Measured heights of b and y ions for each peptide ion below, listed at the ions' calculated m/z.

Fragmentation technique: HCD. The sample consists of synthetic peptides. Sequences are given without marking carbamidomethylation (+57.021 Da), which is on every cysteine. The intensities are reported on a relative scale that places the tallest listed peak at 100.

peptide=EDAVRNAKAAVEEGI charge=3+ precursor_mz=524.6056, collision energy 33
132.102/96 = y1
189.123/100 = y2
245.077/13 = b2
316.114/19 = b3
318.166/4 = y3
415.182/5 = b4
442.733/3 = b8 2+
478.251/14 = b9 2+
513.770/17 = b10 2+
563.304/11 = b11 2+
571.283/7 = b5
627.826/12 = b12 2+
664.370/3 = y13 2+
685.326/6 = b6
692.347/12 = b13 2+
720.857/24 = b14 2+
756.363/31 = b7
884.458/12 = b8
955.496/6 = b9
1026.533/9 = b10
1125.601/5 = b11

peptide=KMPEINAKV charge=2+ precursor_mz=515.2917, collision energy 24
118.086/2 = y1
246.181/3 = y2
260.143/23 = b2
317.218/1 = y3
357.186/1 = b6 2+
357.195/1 = b3
385.724/17 = y7 2+
431.261/2 = y4
451.244/8 = y8 2+
456.752/5 = b8 2+
486.238/2 = b4
544.345/3 = y5
599.322/2 = b5
673.388/1 = y6
713.365/3 = b6
770.441/100 = y7
784.402/15 = b7
901.481/21 = y8
912.497/3 = b8

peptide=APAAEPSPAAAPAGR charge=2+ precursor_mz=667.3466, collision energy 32
169.097/16 = b2
175.119/1 = y1
232.140/1 = y2
240.134/22 = b3
303.178/1 = y3
311.171/15 = b4
355.701/8 = y8 2+
399.217/1 = y9 2+
400.230/8 = y4
440.214/26 = b5
447.743/5 = y10 2+
471.267/4 = y5
512.265/1 = y11 2+
537.267/1 = b6
542.305/3 = y6
613.342/1 = y7
624.299/2 = b7
631.828/7 = y14 2+
710.394/13 = y8
721.352/1 = b8
792.389/1 = b9
797.426/5 = y9
863.426/1 = b10
894.479/100 = y10
934.463/1 = b11
1023.522/11 = y11
1094.559/8 = y12
1165.596/7 = y13
1262.649/1 = y14

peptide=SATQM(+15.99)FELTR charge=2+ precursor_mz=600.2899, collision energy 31
159.076/36 = b2
175.119/21 = y1
260.124/12 = b3
276.167/30 = y2
333.184/2 = y5 2+
388.183/4 = b4
389.251/40 = y3
406.702/4 = y6 2+
470.731/12 = y7 2+
518.293/40 = y4
521.255/18 = y8 2+
556.774/1 = y9 2+
665.362/100 = y5
812.397/94 = y6
940.456/30 = y7
1041.503/21 = y8

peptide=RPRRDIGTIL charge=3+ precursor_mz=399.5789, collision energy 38
132.102/100 = y1
205.635/2 = b3 2+
245.186/6 = y2
254.161/19 = b2
283.685/37 = b4 2+
341.199/25 = b5 2+
397.741/9 = b6 2+
410.262/14 = b3
426.252/30 = b7 2+
476.775/26 = b8 2+
681.390/3 = b5

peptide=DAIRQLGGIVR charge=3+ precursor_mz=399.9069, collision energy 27
175.119/8 = y1
187.071/12 = b2
194.139/2 = y3 2+
222.650/1 = y4 2+
228.632/1 = b4 2+
251.161/1 = y5 2+
274.187/13 = y2
292.661/5 = b5 2+
300.155/1 = b3
307.703/1 = y6 2+
349.203/1 = b6 2+
377.714/1 = b7 2+
387.271/5 = y3
444.293/22 = y4
449.783/38 = y8 2+
456.257/7 = b4
501.314/62 = y5
506.325/100 = y9 2+
541.843/7 = y10 2+
584.315/23 = b5
614.398/4 = y6
697.399/3 = b6
742.457/2 = y7
754.421/1 = b7
811.442/3 = b8

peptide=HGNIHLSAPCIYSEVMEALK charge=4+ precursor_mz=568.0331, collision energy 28
147.113/4 = y1
260.197/4 = y2
280.140/3 = b5 2+
309.131/1 = b3
331.234/6 = y3
336.682/1 = b6 2+
345.696/1 = y6 2+
363.175/3 = b10 3+
380.198/3 = b7 2+
400.870/1 = b11 3+
415.717/20 = b8 2+
422.215/3 = b4
453.734/2 = y8 2+
455.224/1 = b12 3+
460.277/6 = y4
464.243/10 = b9 2+
484.235/2 = b13 3+
535.265/5 = y9 2+
544.259/100 = b10 2+
559.274/5 = b5
560.272/2 = b15 3+
591.317/20 = y5
600.801/35 = b11 2+
672.358/5 = b6
682.332/4 = b12 2+
690.385/21 = y6
711.355/1 = y19 3+
720.349/1 = y12 2+
725.848/2 = b13 2+
759.390/3 = b7
790.370/4 = b14 2+
819.428/16 = y7
830.427/13 = b8
839.904/2 = b15 2+
906.460/48 = y8
1069.523/16 = y9
1087.510/3 = b10
1182.608/1 = y10
1200.594/1 = b11